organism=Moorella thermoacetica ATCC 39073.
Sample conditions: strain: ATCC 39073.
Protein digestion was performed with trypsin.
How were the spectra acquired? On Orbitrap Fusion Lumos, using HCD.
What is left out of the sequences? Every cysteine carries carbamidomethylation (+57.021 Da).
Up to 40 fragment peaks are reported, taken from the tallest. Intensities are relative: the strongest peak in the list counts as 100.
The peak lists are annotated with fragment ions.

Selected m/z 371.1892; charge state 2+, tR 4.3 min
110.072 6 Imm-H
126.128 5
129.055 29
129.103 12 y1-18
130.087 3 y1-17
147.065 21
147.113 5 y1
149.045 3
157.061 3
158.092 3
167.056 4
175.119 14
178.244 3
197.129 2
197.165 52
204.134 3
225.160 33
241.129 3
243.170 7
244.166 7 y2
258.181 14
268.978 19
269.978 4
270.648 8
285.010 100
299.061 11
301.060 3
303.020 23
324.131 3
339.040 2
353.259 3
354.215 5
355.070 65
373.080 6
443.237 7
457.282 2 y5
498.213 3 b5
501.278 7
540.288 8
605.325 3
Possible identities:
1. M(+15.99)HGGVPK - strong, 90%
Mods: oxidation on M1; Monoisotopic mass: 740.3639 Da; Neutral mass: 740.364 Da; Order not fixed by the main ion series: M1-H2, G3-V5